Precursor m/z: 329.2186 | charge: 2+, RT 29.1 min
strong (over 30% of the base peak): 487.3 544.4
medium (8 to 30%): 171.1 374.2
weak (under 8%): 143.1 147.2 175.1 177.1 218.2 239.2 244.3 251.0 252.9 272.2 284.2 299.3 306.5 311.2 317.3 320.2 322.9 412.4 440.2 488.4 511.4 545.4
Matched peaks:
143.1	a2
171.1	b2
218.2	y2
244.3	y5^2
284.2	b3
317.3	y3
320.2	precursor-H2O^2
374.2	y4
440.2	b5
487.3	y5
488.4	y5+i
511.4	b6
544.4	y6
545.4	y6+i
Peptide: IGLGVAK
Assignment confidence: 0.99
Not ruled out: -
Formula: C30H56N8O8
Theoretical neutral mass: 656.4221 Da
Precursor mass error: +0.8 ppm
Backbone bonds with an ion: 6 of 6
From protein: D-3-phosphoglycerate dehydrogenase (serA, A0A0H3KDB7)
Taxon: Staphylococcus aureus
Neutral mass: 656.423 Da

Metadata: Sample from Staphylococcus aureus subsp. aureus str. Newman. Experimental condition: strain: Newman; material: cells; medium: chemically defined medium without methionine; treatment: methionine addition after methionine deprivation; dose: 10 mM methionine; time: 60 min after methionine addition; method: Orbitrap Elite, label-free. Protease: trypsin. Fragmentation was done with CID. Expect fragment mass errors of up to 0.5 m/z.